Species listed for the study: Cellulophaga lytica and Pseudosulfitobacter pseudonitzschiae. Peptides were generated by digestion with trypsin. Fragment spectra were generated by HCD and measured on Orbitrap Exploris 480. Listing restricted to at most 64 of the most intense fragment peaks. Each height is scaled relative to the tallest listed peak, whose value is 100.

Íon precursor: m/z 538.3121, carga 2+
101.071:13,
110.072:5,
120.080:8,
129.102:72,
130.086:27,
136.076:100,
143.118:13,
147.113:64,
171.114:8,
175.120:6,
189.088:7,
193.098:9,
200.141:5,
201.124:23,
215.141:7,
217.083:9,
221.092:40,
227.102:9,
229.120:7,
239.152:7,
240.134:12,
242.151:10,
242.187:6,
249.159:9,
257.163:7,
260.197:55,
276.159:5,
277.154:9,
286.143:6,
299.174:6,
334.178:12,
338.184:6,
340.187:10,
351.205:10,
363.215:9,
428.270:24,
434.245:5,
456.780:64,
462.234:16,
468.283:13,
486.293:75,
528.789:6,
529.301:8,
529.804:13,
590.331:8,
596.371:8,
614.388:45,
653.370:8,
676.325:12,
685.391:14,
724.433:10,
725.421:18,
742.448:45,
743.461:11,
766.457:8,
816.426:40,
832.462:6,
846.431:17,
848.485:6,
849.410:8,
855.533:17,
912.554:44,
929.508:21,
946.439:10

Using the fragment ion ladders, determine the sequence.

At charge 2+, a precursor m/z of 538.3121 gives a neutral mass of 1074.610 Da.

y-ion ladder, read starting at the C-terminus, from H2O plus a proton (19.018):
y1 147.113: +128.095 = K
y2 260.197: +113.084 = L/I
y4 486.293: +226.096 = a gap, perhaps E + P
y5 614.388: +128.095 = K
y6 742.448: +128.060 = Q
y7 855.533: +113.085 = L/I
y8 912.554: +57.021 = G
What is left from the last y ion to MH+: 163.06 = Y

b ladder, starting at 1.007 for a proton, read from the N-terminus:
b2 221.092: +220.085 = a gap, perhaps G + Y
b3 334.178: +113.086 = L/I
b4 462.234: +128.056 = Q
b5 590.331: +128.097 = K
b7 816.426: +226.095 = a gap, perhaps E + P
b8 929.508: +113.082 = L/I
Last b -> MH+ - H2O (whole peptide): 128.10 = K

Partial sequence: YGLQK[gap 226.095]LK. Each L may be isoleucine.

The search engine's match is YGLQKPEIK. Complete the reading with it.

226.095: PE, 226.095 by calculation
The whole peptide comes to 1074.607 Da, against 1074.610 measured.

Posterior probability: 0.99
Matched peaks: Imm-Q = 101.07, y1-H2O = 129.10, y1-NH3 = 130.09, Imm-Y = 136.08, int. GL-CO = 143.12, y1 = 147.11, int. GL = 171.11, a2 = 193.10, b2 = 221.09, int. PE = 227.10, int. LQ = 242.15, y2-H2O = 242.19, int. QK = 257.16, y2 = 260.20, int. GLQ = 299.17, b3 = 334.18, int. PEI = 340.19, y6-NH3++ = 363.22, y7++ = 428.27, y8++ = 456.78, b4 = 462.23, y4-H2O = 468.28, y4 = 486.29, p-H2O++ = 529.30, b5 = 590.33, y5-H2O = 596.37, y5 = 614.39, y6-H2O = 724.43, y6-NH3 = 725.42, y6 = 742.45, b7 = 816.43, y7 = 855.53, y8 = 912.55, b8 = 929.51